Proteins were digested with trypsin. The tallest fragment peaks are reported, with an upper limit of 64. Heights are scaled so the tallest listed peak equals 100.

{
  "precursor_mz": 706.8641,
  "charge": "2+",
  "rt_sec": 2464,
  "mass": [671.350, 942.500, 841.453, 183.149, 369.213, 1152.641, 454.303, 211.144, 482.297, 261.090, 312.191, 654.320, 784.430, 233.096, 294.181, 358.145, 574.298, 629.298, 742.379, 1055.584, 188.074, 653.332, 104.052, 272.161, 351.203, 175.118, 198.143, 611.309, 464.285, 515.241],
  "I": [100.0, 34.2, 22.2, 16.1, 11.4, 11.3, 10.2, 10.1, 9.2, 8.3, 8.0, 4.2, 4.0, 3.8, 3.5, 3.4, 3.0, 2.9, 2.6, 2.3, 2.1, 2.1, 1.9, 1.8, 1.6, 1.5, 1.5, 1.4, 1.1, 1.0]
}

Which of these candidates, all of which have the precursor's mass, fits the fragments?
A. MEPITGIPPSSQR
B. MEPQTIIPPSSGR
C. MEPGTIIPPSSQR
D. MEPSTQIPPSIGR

Select A (MEPITGIPPSSQR). Matched fragment ions of the b and y series: 12 for A, 5 for B, 10 for C and 5 for D.

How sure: 99%
Ions assigned: 104.052 M immonium, 175.118 y(1), 183.149 int(PI-CO), 211.144 int(PI), 233.096 a(2), 261.090 b(2), 272.161 int(ITG), 294.181 int(PIT-H2O), 312.191 int(PIT), 358.145 b(3), 369.213 int(PITG), 482.297 int(PITGI), 574.298 y(5), 629.298 b(6), 653.332 y(6)-H2O, 654.320 y(6)-NH3, 671.350 y(6), 742.379 b(7), 784.430 y(7), 841.453 y(8), 942.500 y(9), 1055.584 y(10), 1152.641 y(11)